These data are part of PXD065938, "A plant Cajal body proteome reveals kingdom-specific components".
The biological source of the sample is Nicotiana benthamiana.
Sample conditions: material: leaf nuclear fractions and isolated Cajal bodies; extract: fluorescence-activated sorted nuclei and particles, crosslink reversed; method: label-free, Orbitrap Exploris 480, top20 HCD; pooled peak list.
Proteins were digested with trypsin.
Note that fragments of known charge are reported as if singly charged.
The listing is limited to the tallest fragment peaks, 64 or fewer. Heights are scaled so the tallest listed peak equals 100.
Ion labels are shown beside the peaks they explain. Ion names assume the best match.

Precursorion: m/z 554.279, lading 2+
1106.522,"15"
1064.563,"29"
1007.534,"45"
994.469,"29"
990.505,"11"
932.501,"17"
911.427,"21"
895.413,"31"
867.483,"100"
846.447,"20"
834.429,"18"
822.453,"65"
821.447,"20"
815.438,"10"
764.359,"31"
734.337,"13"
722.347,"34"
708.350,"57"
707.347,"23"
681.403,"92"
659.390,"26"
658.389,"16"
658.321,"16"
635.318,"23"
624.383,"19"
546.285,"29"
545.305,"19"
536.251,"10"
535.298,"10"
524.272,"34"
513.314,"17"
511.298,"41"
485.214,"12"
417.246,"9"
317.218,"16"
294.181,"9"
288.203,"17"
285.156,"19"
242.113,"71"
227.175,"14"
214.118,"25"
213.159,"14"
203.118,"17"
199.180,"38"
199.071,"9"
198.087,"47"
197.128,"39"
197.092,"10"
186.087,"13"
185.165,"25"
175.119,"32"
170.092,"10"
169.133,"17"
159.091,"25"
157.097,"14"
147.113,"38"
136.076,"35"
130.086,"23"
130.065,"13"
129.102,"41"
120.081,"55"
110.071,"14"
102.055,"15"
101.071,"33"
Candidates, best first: not identified
Neutral mass: 1106.543 Da